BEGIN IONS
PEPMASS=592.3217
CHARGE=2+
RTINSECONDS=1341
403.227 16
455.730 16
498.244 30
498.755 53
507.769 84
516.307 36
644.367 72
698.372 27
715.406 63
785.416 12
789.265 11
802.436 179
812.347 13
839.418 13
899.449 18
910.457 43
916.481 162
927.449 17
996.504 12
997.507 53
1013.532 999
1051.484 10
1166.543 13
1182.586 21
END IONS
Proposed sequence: GIPNSAQLIDR
P(correct): 0.99
Next best: none found
Elemental formula: C50H86N16O17
Share of listed intensity explained: 84%
Protein match: MICOS complex subunit MIC60 (PDIGIT_LOCUS9221, A0A9W4UI49)
Taxon: Periconia digitata
Stretches of unproven order: G1-I2, I9-R11
Marked peaks: 403.227 [y3] | 516.307 [y4] | 644.367 [y5] | 715.406 [y6] | 802.436 [y7] | 916.481 [y8] | 1013.532 [y9] | 698.372 [y6-17] | 785.416 [y7-17] | 899.449 [y8-17] | 996.504 [y9-17] | 498.755 [y9-17^2+]

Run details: In terms of species, the sample is from Periconia digitata. The sample: strain: Y3 (CNCM I-4278); material: mycelium. Cleavage enzyme: trypsin. Mass spectrometer used: timsTOF Pro.